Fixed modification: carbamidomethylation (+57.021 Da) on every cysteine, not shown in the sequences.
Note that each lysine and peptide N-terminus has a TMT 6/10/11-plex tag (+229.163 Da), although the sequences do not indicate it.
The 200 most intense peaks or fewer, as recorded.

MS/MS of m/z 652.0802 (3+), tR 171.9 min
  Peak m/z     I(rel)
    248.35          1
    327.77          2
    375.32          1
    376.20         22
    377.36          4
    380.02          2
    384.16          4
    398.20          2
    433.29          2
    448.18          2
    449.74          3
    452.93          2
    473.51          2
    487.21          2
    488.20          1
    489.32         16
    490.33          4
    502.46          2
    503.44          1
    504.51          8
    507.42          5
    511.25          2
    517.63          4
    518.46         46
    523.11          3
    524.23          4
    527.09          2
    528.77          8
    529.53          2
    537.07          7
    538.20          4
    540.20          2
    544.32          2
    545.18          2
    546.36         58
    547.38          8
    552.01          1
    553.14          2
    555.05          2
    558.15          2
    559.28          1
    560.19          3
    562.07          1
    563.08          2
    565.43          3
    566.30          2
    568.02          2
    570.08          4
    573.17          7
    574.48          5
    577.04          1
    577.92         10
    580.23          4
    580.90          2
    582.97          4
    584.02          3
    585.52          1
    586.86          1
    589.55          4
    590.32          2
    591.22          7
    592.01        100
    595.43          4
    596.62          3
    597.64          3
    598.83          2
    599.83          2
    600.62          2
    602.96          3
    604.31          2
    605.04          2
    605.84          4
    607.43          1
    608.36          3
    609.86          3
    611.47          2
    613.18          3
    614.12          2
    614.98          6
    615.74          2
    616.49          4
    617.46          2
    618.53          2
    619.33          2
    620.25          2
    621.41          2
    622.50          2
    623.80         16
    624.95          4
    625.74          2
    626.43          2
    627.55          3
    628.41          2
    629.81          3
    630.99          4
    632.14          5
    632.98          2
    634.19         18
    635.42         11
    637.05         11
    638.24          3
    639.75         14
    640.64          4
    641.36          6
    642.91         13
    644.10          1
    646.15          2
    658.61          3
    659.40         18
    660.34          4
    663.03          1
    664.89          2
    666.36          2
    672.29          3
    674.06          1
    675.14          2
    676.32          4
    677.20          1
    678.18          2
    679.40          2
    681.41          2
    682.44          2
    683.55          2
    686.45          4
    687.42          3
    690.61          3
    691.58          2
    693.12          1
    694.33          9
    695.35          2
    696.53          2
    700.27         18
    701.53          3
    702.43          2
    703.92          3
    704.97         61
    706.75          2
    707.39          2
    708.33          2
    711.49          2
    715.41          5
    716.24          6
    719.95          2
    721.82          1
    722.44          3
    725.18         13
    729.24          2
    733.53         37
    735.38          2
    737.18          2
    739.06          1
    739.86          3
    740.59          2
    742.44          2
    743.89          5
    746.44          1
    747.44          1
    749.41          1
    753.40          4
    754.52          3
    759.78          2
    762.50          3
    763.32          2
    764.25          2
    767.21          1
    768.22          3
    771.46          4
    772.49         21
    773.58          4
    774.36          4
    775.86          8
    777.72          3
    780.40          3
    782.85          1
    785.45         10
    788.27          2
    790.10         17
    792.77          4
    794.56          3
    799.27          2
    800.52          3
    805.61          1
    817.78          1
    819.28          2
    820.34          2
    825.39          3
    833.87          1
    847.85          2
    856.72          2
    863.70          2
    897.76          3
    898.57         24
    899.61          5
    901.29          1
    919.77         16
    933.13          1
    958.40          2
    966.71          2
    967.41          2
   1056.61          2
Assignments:
mz,ion
592.01,b9^2
704.97,b11^2
546.36,y3
518.46,b8^2
733.53,b12^2
898.57,b7
376.20,y1
772.49,y5
659.40,y4
790.10,b13^2
919.77,y6
489.32,y2
785.45,b6
547.38,y3 iso1
899.61,b7 iso1
377.36,y1 iso1
660.34,y4 iso1
773.58,y5 iso1
490.33,y2 iso1
672.29,b5
1056.61,y7
Sequence: GGNLTLLHFLLGLK [99%]
Mods: only the fixed ones | Calculated mass: 1953.2181 Da | Precursor error: +0.3 ppm | Bonds covered: 9 of 13

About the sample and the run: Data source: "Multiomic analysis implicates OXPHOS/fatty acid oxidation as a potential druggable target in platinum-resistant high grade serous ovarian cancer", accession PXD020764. The sample comes from Homo sapiens. Paired high grade serous ovarian cancer cell lines taken from three patients before and after acquiring platinum resistance were treated with carboplatin (8 and 24 hours) or vehicle, in biological triplicate, and profiled by multiomics to find pathways linked to resistance. These runs are the acetylome of the cell lines, multiplexed as six TMT-10plex groups, each with a pooled bridge channel. Recorded for this sample: material: cells; health: high grade serous ovarian cancer; extract: acetyl-lysine peptide enrichment (acetylome); multiplexed conditions: cell line pairs (platinum-sensitive and resistant), carboplatin 8 h, 24 h or vehicle, plus bridge channel. The proteins were cleaved with trypsin. The peptide ions were fragmented by CID; the mass spectrometer was Orbitrap Fusion. Low-resolution MS/MS; allow 0.5 m/z on fragment masses.